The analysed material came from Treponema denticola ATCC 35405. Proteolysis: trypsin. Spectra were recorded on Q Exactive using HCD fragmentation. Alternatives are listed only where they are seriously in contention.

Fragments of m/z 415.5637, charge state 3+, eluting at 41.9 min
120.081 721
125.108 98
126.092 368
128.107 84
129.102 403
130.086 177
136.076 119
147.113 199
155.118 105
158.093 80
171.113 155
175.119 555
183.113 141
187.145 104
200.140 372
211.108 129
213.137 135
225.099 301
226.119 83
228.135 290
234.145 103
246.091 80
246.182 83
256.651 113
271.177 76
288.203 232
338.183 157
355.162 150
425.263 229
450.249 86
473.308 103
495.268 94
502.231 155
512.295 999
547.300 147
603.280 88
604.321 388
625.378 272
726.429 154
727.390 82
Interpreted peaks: 175.119 y1, 288.203 y2, 425.263 y3, 213.137 y3++, 512.295 y4, 256.651 y4++, 625.378 y5, 726.429 y6, 171.113 b1, 158.093 y1-NH3, 271.177 y2-NH3, 495.268 y4-NH3, 355.162 b4-NH3, 502.231 b5-NH3, 603.280 b6-NH3, 225.099 int(SH), 338.183 int(ISH), 120.081 immonium F
Candidate: [+42.0106]-KSGGFTISHLR [85%] or none of these [15%]
Molecular formula: C55H89N17O16; Calculated monoisotopic mass: 1243.6673 Da; Precursor error: +1.6 ppm; Share of listed intensity explained: 55%; Bond coverage: 7 of 10; Organism: Treponema denticola; Neutral mass: 1243.669 Da